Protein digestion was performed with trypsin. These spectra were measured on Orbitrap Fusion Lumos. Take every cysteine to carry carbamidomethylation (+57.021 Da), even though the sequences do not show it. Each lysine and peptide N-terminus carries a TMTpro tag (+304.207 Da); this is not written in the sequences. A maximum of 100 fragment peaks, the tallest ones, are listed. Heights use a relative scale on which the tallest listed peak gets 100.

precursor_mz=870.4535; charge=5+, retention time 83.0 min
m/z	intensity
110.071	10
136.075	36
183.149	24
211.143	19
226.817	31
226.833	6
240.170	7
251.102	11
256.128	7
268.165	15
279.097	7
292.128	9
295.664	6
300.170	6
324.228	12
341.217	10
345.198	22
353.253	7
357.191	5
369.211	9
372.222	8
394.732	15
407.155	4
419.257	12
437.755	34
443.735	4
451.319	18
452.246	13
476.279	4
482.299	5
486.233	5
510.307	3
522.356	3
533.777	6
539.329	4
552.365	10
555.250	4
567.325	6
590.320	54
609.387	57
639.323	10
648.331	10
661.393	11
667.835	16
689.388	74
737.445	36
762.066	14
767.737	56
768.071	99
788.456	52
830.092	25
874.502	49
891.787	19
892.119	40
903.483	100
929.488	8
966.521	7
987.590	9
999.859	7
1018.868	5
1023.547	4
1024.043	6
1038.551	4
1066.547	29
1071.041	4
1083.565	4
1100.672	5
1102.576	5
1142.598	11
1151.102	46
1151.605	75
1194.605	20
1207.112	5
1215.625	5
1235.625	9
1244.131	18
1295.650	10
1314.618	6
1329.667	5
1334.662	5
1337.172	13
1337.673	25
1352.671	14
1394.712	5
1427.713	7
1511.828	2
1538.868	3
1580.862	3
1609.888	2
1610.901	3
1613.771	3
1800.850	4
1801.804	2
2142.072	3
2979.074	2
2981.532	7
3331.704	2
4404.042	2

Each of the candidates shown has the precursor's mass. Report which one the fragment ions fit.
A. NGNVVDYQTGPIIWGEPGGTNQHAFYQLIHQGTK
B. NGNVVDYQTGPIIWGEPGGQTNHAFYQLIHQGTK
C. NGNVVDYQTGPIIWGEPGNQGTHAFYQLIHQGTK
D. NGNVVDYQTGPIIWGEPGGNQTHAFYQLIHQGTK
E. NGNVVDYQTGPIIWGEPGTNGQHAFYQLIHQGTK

Which one? E, NGNVVDYQTGPIIWGEPGTNGQHAFYQLIHQGTK. b and y ion matches: 28 for A, 28 for B, 28 for C, 28 for D and 30 for E.

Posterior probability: 99%
Peaks accounted for:
mz,ion
451.319,y1
552.365,y2
609.387,y3
737.445,y4
874.502,y5
437.755,y5++
987.590,y6
1100.672,y7
1538.868,y10
1609.888,y11
966.521,y14++
1023.547,y15++
1102.576,y17++
1151.102,y18++
767.737,y18+++
1215.625,y19++
1244.131,y20++
1337.172,y21++
891.787,y21+++
929.488,y22+++
419.257,b1
476.279,b2
590.320,b3
689.388,b4
788.456,b5
903.483,b6
1066.547,b7
1194.605,b8
1295.650,b9
1352.671,b10
1142.598,y18-NH3++
1207.112,y19-NH3++
1235.625,y20-NH3++
1334.662,b10-H2O
661.393,a4
1038.551,a7
183.149,int(PI-CO)
211.143,int(PI)
251.102,int(DY-CO)
256.128,int(TGP)
268.165,int(GPI)
279.097,int(DY)
292.128,int(YQ)
300.170,int(IW)
324.228,int(PII)
357.191,int(IWG)
369.211,int(TGPI)
407.155,int(DYQ)
486.233,int(IWGE)
510.307,int(PIIW)
555.250,int(PGTNGQ)
567.325,int(PIIWG)
110.071,immonium H
136.075,immonium Y
768.071,y18+++ iso1
892.119,y21+++ iso1
1024.043,y15++ iso1
1151.605,y18++ iso1
1337.673,y21++ iso1
1610.901,y11 iso1